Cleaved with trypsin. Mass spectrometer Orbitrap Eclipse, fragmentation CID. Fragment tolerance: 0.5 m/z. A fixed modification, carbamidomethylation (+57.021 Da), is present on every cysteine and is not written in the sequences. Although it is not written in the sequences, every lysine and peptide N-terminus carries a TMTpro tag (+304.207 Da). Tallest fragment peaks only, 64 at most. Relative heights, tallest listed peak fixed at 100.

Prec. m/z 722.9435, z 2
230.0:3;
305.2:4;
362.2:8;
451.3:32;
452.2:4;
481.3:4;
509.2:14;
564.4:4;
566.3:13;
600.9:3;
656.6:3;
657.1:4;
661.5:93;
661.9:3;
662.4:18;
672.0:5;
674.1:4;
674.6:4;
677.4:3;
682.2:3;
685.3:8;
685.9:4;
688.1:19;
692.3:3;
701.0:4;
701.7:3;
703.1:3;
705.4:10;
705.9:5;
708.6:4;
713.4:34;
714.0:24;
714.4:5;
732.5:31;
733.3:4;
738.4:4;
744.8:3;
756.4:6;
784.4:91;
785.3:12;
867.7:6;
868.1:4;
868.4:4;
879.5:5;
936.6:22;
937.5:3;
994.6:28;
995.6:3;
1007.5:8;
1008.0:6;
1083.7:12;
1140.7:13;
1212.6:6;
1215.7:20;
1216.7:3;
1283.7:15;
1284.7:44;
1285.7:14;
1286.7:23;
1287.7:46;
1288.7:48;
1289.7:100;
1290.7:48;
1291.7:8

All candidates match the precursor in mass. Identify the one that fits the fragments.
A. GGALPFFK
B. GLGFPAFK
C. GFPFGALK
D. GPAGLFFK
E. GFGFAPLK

Candidate E, GFGFAPLK. Looking at matched b and y ions, we get 4 for A, 4 for B, 8 for C, 4 for D and 13 for E.

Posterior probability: 99%
Peak annotations:
362.2: b_1
451.3: y_1
452.2: y_1+i
481.3: a_2
509.2: b_2
564.4: y_2
566.3: b_3
661.5: y_3
685.3: a_4
713.4: b_4
714.0: p-H2O²⁺
732.5: y_4
733.3: y_4+i
756.4: a_5
784.4: b_5
785.3: b_5+i
879.5: y_5
936.6: y_6
937.5: y_6+i
994.6: b_7
995.6: b_7+i
1083.7: y_7